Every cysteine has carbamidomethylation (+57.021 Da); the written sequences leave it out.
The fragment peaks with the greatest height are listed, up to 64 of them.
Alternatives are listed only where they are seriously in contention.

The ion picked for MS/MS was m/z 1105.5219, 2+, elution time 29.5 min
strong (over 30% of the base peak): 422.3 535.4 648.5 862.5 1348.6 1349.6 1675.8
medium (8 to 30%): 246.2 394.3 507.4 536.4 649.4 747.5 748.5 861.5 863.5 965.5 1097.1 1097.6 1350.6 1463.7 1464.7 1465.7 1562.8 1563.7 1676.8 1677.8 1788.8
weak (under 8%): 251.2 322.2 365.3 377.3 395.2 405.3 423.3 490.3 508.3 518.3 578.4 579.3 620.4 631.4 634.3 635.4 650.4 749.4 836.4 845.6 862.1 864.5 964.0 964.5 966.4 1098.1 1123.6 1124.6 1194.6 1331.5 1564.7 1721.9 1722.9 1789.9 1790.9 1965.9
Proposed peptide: IGNHIIVDPNGDEWASMDAR (secure)
Monoisotopic mass: 2209.0222 Da
Precursor mass error: +3.2 ppm
Explained intensity: 79%
Bond coverage: 9 of 19
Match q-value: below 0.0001
Taxon: Nitrosopumilus maritimus
Precursor neutral mass: 2209.029 Da
Residues the ladder does not order: I1-H4, P9-D12, W14-A15, S16-D18, A19-R20
Assignments:
* 246.2 = y2+
* 579.3 = y5+
* 836.4 = y7+
* 965.5 = y8+
* 1348.6 = y12+
* 1463.7 = y13+
* 1562.8 = y14+
* 1675.8 = y15+
* 1788.8 = y16+
* 422.3 = b4+
* 535.4 = b5+
* 648.5 = b6+
* 747.5 = b7+
* 862.5 = b8+
* 1331.5 = y12-NH3+
* 405.3 = b4-NH3+
* 518.3 = b5-NH3+
* 631.4 = b6-NH3+
* 845.6 = b8-NH3+
* 394.3 = a4+
* 507.4 = a5+
* 620.4 = a6+
* 423.3 = b4+ M+1
* 536.4 = b5+ M+1
* 649.4 = b6+ M+1
* 748.5 = b7+ M+1
* 863.5 = b8+ M+1
* 966.4 = y8+ M+1
* 1349.6 = y12+ M+1
* 1464.7 = y13+ M+1
* 1563.7 = y14+ M+1
* 1676.8 = y15+ M+1
* 1789.9 = y16+ M+1

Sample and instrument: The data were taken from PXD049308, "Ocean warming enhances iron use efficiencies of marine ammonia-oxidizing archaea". The sample under study is from Nitrosopumilus maritimus SCM1. Recorded for this sample: strain: SCM1; material: whole cells; medium: trace metal clean medium with 1 mM ammonia. The sample was digested using trypsin. What were the spectra measured on? Orbitrap Fusion. Fragments were measured at unit resolution, so match them within 0.5 m/z.